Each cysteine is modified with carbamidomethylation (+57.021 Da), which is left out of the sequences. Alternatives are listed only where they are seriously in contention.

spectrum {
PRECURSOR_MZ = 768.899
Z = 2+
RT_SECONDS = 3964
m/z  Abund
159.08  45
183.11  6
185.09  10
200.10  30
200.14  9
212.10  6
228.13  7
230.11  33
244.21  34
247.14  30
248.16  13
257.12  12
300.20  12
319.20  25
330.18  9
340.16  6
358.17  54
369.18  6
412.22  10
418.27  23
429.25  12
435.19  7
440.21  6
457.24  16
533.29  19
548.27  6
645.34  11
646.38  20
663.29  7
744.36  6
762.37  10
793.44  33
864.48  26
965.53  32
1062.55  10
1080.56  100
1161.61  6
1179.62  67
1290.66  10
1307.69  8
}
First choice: TGAQVDTAFLDVATK
Confidence: high, 99%
Calculated monoisotopic mass: 1535.7831 Da | Explained intensity: 84% | Source protein: Ras-related protein Rab-7b (EHI_169280, A0A8U0WP57) | Protein positions: 162-176 | Precursor neutral mass: 1535.783 Da
What each peak is:
248.16 y2
319.20 y3
418.27 y4
533.29 y5
646.38 y6
793.44 y7
864.48 y8
965.53 y9
1080.56 y10
1179.62 y11
1307.69 y12
159.08 b2
230.11 b3
358.17 b4
457.24 b5
744.36 b8
1062.55 y10-H2O
1161.61 y11-H2O
1290.66 y12-NH3
645.34 y12-H2O++
212.10 b3-H2O
340.16 b4-H2O
440.21 b5-NH3
330.18 a4
429.25 a5
200.10 int AQ
200.14 int QV-CO
228.13 int QV
257.12 int GAQ
435.19 int DTAF

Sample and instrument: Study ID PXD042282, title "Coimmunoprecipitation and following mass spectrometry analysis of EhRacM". In terms of species, the sample is from Entamoeba histolytica HM-1:IMSS. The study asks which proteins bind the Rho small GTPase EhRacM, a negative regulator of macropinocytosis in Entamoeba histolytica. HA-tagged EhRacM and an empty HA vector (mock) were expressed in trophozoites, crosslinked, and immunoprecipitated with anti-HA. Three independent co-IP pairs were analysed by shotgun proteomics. Conditions of this sample: strain: HM-1:IMSS; material: trophozoites; genotype: HA-EhRacM overexpression; treatment: DSP crosslinking; medium: BIS medium; extract: anti-HA co-immunoprecipitation eluate. Cleavage enzyme: trypsin. Acquired on Orbitrap Fusion Lumos.